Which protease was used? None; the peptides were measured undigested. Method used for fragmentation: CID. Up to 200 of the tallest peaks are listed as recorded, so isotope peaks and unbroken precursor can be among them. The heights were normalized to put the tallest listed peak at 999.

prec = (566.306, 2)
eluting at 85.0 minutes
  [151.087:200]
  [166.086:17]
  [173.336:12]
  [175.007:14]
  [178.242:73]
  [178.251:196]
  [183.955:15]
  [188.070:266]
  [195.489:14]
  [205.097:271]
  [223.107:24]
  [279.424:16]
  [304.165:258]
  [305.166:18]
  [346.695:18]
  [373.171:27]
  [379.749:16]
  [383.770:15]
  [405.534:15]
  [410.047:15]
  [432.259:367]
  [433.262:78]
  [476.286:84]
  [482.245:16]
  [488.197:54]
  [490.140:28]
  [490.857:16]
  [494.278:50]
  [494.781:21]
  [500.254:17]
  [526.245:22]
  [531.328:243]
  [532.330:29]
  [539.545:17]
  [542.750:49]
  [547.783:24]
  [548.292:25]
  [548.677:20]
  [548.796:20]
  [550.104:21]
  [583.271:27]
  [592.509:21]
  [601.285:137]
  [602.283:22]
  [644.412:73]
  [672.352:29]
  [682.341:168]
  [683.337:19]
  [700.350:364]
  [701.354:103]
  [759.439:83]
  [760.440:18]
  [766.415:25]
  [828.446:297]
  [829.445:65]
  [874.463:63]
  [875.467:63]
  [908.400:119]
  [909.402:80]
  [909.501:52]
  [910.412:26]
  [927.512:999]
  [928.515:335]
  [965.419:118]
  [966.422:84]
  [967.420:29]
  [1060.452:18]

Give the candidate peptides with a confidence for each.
{"GSLDDLVKVW": "99%"}

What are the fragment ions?
205.097 [y1]; 304.165 [y2]; 432.259 [y3]; 531.328 [y4]; 644.412 [y5]; 759.439 [y6]; 874.463 [y7]; 494.278 [y8(2+)]; 373.171 [b4]; 488.197 [b5]; 601.285 [b6]; 700.350 [b7]; 828.446 [b8]; 927.512 [b9]; 583.271 [b6-H2O]; 682.341 [b7-H2O]; 909.501 [b9-H2O]; 672.352 [a7]; 305.166 [y2 13C]; 433.262 [y3 13C]; 494.781 [y8(2+) 13C]; 532.330 [y4 13C]; 602.283 [b6 13C]; 701.354 [b7 13C]; 760.440 [y6 13C]; 829.445 [b8 13C]; 875.467 [y7 13C]; 928.515 [b9 13C]

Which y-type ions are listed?
y1, y2, y3, y4, y5, y6, y7 and y8.

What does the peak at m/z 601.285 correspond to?
The peak at m/z 601.285 is b6: the first 6 residues (GSLDDL), charge 1+.

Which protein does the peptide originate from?
Superkiller complex protein 8 (SKIC8, Q9GZS3), residues 38 to 47.